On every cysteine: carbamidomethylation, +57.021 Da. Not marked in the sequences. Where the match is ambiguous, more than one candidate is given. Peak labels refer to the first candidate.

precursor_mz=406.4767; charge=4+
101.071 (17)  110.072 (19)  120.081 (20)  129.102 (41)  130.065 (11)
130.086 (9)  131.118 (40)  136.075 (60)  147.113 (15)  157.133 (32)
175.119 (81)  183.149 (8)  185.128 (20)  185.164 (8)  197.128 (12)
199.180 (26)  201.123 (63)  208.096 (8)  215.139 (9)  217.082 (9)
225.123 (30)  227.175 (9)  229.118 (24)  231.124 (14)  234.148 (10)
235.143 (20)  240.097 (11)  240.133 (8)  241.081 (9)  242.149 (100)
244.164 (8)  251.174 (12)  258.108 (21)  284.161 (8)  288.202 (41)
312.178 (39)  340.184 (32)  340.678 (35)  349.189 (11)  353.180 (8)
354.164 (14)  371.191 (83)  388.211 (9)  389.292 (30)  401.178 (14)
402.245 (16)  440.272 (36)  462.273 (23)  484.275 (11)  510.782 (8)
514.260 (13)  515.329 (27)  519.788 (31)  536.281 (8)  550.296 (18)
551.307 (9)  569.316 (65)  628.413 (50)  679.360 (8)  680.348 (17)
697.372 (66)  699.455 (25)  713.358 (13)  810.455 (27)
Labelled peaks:
- y1 +R, 175.12
- y2 +H, 312.18
- y3 +K, 440.27
- y4 +E, 569.32
- y5 +Q, 697.37
- y5++, 349.19
- y6 +L, 810.46
- y7++ +L, 462.27
- y8++ +D, 519.79
- b2 +LQ, 242.15
- b3 +E, 371.19
- b4 +L, 484.28
- y4-H2O, 551.31
- y5-H2O, 679.36
- y5-NH3, 680.35
- y5-H2O++, 340.18
- y5-NH3++, 340.68
- y8-H2O++, 510.78
- b2-NH3, 225.12
- b3-H2O, 353.18
- b3-NH3, 354.16
- LT-H2O internal, 197.13
- LL-CO internal, 199.18
- DL-CO internal, 201.12
- LT internal, 215.14
- TD internal, 217.08
- LL internal, 227.18
- DL internal, 229.12
- QE-H2O internal, 240.10
- QE internal, 258.11
- Imm-Q, 101.07
- Imm-H, 110.07
Rank 1: LQELTDLLQEKHR
Estimated confidence: very high, 99%
PTMs: none
Error: -0.7 ppm
Bonds covered: 11 of 12
Source protein: E3 ubiquitin-protein ligase BRE1A (RNF20, Q5VTR2)
Position in protein: 232-244

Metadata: The biological material was derived from Homo sapiens. Recorded for this sample: material: peripheral blood mononuclear cells; treatment: untreated control; extract: nuclear proteins; method: Q Exactive LC-MS/MS. For digestion, trypsin was used. Peptides were fragmented with HCD.